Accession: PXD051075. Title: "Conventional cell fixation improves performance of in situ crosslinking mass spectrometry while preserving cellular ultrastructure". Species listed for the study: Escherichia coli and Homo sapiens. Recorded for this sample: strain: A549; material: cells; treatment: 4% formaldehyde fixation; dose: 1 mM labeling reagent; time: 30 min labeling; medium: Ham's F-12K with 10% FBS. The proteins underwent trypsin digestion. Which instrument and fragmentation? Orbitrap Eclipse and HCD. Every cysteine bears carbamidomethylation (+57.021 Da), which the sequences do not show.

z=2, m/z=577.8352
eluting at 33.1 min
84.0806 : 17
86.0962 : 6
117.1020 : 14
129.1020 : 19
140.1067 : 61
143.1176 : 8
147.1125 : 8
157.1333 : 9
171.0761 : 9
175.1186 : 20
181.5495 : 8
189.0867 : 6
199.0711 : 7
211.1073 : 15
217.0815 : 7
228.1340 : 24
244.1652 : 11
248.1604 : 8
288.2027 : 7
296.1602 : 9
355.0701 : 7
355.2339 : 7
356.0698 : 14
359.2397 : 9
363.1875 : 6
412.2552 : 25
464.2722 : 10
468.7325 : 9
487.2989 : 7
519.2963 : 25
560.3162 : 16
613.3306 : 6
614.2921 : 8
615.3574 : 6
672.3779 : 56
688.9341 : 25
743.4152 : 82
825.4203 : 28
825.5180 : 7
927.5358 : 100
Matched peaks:
175.1186 y1+ +R
288.2027 y2+ +L
359.2397 y3+ +A
487.2989 y4+ +Q
615.3574 y5+ +Q
672.3779 y6+ +G
743.4152 y7+ +A
927.5358 y8+ +K[+56.0262]
464.2722 y8++
228.1340 b2+ +VQ
412.2552 b3+ +K[+56.0262]
211.1073 b2-NH3+
86.0962 immonium L/I
Proposed sequence: VQK[+56.0262]AGQQALR (0.90)
Mods: propionylation on K3
Matched intensity: 51%
Backbone bonds with an ion: 8 of 9